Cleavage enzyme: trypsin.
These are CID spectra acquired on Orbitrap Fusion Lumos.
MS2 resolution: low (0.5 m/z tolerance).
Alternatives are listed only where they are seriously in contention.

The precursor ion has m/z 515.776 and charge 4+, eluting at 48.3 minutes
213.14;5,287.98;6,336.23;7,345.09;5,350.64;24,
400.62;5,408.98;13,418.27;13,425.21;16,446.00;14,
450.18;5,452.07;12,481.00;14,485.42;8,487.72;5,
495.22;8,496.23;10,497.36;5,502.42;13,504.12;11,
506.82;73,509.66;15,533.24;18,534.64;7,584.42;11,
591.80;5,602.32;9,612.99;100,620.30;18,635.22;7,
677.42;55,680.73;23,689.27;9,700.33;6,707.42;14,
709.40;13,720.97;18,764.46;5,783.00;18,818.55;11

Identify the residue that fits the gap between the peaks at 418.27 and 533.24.
Here the gap is 114.97, a match for aspartate (D) with its residue mass of 115.03.

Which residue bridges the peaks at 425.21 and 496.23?
They sit 71.02 apart, and that matches alanine (A) (residue mass 71.04).

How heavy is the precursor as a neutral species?
Applying (m/z − 1.00728) × 4 yields 2059.075 Da.

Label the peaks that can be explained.
213.14 y3++ | 350.64 y6++ | 408.98 y11+++ | 418.27 b1 | 425.21 y3 | 452.07 y12+++ | 481.00 y13+++ | 496.23 y4 | 533.24 b2 | 534.64 y9++ | 584.42 y10++ | 602.32 b3-H2O | 612.99 y11++ | 620.30 b3 | 677.42 y12++ | 680.73 b10++ | 689.27 b4-H2O | 700.33 y6 | 707.42 b4 | 709.40 b11++ | 720.97 y13++ | 764.46 y14++ | 783.00 b12++ | 818.55 b13++

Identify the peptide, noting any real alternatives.
[TMTpro]-IDSSEGVRPDGFAHIR - 99%

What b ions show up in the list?
b1, b2, b3, b4, b10, b11, b12 and b13.